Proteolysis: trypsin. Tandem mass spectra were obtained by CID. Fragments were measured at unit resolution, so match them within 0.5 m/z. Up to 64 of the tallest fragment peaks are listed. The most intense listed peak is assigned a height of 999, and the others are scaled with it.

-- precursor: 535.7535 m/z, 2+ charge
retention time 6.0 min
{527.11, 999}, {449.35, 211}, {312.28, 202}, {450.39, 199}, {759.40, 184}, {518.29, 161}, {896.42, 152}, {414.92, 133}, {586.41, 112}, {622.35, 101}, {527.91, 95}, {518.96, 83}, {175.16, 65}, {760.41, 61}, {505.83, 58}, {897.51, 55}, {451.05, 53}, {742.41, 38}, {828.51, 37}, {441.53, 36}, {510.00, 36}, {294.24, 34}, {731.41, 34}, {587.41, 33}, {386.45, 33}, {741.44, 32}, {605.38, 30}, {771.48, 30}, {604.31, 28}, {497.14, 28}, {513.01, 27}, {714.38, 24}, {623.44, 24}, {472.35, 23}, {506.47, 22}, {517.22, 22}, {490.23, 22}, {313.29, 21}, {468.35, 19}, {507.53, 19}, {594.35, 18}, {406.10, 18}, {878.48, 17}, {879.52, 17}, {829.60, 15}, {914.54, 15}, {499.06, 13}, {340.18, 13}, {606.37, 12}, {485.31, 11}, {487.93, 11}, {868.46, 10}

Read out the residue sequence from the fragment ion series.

The precursor is at m/z 535.7535, its charge is 2+, and its neutral mass is 1069.492 Da.

y fragments, read from the C-terminus, starting with one water and one proton (19.018):
y1 175.16: +156.14 = R
y2 312.28: +137.12 = H
y3 449.35: +137.07 = H
y4 586.41: +137.06 = H
y5 714.38: +127.97 = K/Q
y6 771.48: +57.10 = G
y7 828.51: +57.03 = G
The gap from the last y ion to the whole peptide (MH+) is 241.99, which corresponds to tentatively E + L/I, or K/Q + N, order unknown

b series, reading in from the N-terminus, initial value a proton (1.007):
b(n) 485.31: +484.30 = an unread stretch
b(n) 622.35: +137.04 = H
b(n) 759.40: +137.05 = H
b(n) 896.42: +137.02 = H
Delta mass, final b ion to full peptide (MH+ minus water): 156.07 = R

Putting the steps together: [241.99]GG(K/Q)HHHR. This is not a full sequence.

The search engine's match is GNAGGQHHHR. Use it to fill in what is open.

GNA accounts for the 241.99 gap (calc. 242.102).
Its calculated mass is 1069.491 Da, and the precursor gives 1069.492.

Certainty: 99%
Fragment assignments: [(175.16, "y1 +R"), (312.28, "y2 +H"), (449.35, "y3 +H"), (586.41, "y4 +H"), (714.38, "y5 +Q"), (771.48, "y6 +G"), (386.45, "y6^2"), (828.51, "y7 +G"), (414.92, "y7^2"), (485.31, "b6"), (622.35, "b7 +H"), (759.40, "b8 +H"), (896.42, "b9 +H"), (294.24, "y2-H2O"), (604.31, "b7-H2O"), (605.38, "b7-NH3"), (741.44, "b8-H2O"), (742.41, "b8-NH3"), (878.48, "b9-H2O"), (731.41, "a8"), (527.11, "precursor-H2O^2"), (587.41, "y4 13C"), (606.37, "b7-NH3 13C"), (623.44, "b7 13C"), (760.41, "b8 13C"), (829.60, "y7 13C"), (897.51, "b9 13C")]